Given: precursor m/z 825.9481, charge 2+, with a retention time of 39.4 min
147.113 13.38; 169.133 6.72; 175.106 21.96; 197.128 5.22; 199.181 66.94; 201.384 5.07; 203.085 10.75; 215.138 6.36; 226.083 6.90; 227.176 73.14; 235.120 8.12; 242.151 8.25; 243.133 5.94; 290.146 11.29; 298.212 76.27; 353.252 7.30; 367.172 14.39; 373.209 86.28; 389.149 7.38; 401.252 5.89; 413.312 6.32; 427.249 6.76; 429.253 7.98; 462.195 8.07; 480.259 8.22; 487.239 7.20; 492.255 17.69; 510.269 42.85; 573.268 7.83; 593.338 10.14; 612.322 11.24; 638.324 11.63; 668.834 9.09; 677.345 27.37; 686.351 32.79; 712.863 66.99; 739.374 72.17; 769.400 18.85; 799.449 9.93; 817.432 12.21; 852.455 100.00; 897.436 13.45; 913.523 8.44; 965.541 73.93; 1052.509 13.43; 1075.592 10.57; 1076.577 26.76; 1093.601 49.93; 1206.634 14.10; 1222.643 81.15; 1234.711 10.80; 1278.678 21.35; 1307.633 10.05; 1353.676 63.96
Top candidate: LLAMEQLLTQHPEK
P(correct): 0.99
Modified residues: none
Monoisotopic mass: 1649.8811 Da
Mass error: +0.3 ppm
Intensity explained: 84%
Bonds covered: 12 of 13
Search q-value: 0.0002
Precursor neutral mass: 1649.882 Da
Order taken from the database: P12-E13
Ion assignments:
- 852.455: y7
- 373.209: y3
- 1222.643: y10
- 298.212: b3
- 965.541: y8
- 227.176: b2
- 739.374: y6
- 712.863: y12++
- 199.181: a2
- 1353.676: y11
- 1093.601: y9
- 510.269: y4
- 686.351: b6
- 677.345: y11++
- 1076.577: y9-NH3
- 1278.678: b11
- 769.400: y13++
- 492.255: y4-H2O
- 367.172: internal TQH
- 147.113: y1
- 817.432: precursor-NH3++
- 638.324: y5
- 203.085: internal AM
- 1075.592: y9-H2O
- 668.834: y11-NH3++
- 242.151: internal QL
- 480.259: internal LTQH
- 235.120: internal HP
- 429.253: b4
- 389.149: internal MEQ
- 215.138: internal LT
- 197.128: internal LT-H2O

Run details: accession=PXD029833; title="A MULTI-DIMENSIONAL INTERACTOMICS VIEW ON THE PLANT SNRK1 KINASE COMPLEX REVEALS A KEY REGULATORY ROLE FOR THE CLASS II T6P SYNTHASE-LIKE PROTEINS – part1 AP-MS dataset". organism=Arabidopsis thaliana. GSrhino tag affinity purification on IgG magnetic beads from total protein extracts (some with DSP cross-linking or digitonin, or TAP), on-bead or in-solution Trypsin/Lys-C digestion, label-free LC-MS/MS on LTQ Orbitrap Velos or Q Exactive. Digested with trypsin.